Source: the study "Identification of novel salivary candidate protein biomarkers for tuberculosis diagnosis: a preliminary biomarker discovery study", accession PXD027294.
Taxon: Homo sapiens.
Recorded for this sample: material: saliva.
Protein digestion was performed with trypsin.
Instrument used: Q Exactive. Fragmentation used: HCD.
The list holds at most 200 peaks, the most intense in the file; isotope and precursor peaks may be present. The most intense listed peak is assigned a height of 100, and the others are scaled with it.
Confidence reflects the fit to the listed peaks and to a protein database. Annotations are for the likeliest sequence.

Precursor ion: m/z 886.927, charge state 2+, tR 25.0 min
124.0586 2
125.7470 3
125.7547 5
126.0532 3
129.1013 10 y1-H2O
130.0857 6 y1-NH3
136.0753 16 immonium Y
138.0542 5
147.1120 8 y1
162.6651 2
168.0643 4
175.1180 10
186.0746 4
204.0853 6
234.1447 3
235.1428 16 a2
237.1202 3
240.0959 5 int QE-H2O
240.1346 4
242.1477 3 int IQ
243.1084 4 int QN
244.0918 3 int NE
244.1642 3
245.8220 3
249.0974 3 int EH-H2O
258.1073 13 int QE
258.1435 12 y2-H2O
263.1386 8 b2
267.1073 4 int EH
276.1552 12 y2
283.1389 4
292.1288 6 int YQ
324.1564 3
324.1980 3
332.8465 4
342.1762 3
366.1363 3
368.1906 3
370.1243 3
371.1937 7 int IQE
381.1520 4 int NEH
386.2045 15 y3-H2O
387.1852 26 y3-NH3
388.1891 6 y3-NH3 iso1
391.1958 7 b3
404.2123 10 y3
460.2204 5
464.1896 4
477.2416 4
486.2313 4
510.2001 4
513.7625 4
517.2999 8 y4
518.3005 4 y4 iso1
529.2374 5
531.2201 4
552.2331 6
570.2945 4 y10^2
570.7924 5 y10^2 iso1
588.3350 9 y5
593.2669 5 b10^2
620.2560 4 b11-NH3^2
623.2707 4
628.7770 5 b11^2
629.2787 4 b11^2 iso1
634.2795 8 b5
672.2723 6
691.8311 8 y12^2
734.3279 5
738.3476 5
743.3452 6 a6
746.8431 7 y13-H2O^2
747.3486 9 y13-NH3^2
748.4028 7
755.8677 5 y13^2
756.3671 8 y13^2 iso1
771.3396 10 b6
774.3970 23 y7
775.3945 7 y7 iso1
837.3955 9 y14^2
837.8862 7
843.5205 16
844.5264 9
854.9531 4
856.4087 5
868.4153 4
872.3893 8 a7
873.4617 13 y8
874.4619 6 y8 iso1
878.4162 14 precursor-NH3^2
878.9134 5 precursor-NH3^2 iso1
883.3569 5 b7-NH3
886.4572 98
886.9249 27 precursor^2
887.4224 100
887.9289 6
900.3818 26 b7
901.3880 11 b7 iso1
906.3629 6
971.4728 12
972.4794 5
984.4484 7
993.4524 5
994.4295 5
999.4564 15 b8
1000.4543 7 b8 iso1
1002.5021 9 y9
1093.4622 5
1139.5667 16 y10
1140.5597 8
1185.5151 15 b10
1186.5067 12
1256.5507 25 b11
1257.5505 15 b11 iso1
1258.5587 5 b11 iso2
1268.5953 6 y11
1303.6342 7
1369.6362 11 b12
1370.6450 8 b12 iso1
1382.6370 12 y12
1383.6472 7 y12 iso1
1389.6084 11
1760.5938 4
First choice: VYQNEHEVGEAIQEK (99%)
PTMs: none | Chemical formula: C76H117N21O28 | Bond coverage: 13 of 14 | Protein match: Aldo-keto reductase family 1 member B10 (AKR1B10, O60218) | Position in protein: 48-62 | Taxon: Homo sapiens | Observed mass: 1771.839 Da | Residues the ladder does not order: G9-E10